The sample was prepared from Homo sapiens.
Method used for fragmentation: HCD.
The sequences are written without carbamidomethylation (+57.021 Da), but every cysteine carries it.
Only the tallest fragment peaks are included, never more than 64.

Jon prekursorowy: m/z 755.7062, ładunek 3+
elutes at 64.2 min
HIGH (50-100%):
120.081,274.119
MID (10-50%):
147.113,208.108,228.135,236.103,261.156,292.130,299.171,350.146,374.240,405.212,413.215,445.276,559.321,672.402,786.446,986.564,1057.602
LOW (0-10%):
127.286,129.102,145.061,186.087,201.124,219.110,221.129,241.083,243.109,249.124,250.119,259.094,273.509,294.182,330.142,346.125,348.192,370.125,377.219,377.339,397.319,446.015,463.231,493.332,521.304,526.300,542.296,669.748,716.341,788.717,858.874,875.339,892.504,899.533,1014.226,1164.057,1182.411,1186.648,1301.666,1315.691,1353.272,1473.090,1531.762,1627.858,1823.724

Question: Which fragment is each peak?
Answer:
- 120.081: immonium F
- 129.102: y1-H2O
- 145.061: b1
- 147.113: y1
- 186.087: int. GQ
- 201.124: int. LS
- 228.135: int. IN
- 241.083: int. EE-H2O
- 243.109: int. GGQ
- 259.094: int. EE
- 261.156: y2
- 274.119: b2-H2O
- 292.130: b2
- 299.171: int. LNA
- 330.142: int. SGGQ
- 346.125: int. SEE
- 348.192: int. FLS
- 374.240: y3
- 377.219: a3
- 405.212: b3
- 413.215: int. NLNA
- 445.276: y4
- 542.296: y5-NH3
- 559.321: y5
- 672.402: y6
- 716.341: b7-H2O
- 786.446: y7
- 899.533: y8
- 986.564: y9
- 1057.602: y10
- 1186.648: y11
- 1315.691: y12
- 1531.762: y14

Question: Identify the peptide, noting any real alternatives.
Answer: (carb)-TFLSGGQSEEEASINLNAINK
Confidence in the match: 99%

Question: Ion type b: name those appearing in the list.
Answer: b1, b2 and b3.